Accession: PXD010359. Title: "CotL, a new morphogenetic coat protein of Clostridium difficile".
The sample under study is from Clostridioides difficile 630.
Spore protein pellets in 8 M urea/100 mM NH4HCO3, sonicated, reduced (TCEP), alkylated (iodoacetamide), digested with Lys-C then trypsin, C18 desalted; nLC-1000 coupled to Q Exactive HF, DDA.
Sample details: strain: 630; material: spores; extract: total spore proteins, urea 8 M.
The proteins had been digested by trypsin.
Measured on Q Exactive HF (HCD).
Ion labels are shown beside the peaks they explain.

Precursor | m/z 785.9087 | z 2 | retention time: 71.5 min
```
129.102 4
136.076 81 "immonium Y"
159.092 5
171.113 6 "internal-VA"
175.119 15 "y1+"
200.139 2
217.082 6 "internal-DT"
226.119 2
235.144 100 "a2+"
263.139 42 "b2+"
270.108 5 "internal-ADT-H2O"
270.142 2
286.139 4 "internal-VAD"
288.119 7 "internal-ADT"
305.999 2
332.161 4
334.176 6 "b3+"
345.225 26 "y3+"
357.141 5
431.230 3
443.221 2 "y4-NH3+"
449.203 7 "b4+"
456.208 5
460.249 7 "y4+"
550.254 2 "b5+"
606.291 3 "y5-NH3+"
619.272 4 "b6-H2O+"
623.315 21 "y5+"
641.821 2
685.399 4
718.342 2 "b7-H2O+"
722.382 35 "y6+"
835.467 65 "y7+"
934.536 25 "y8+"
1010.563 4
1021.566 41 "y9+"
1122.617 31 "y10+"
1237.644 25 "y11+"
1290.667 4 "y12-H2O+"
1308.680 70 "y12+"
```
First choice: YVADTSVIVYDAVR
Est. probability: 99%
Also possible: none
Modifications: none | Theoretical neutral mass: 1569.8039 Da | Precursor error: -0.7 ppm | Matched intensity: 94% | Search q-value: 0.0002 | Source protein: Adenylosuccinate synthetase (purA, Q181Q7) | Protein positions: 200-213 | Taxon: Clostridioides difficile | Residues the ladder does not order: Y1-V2, A12-V13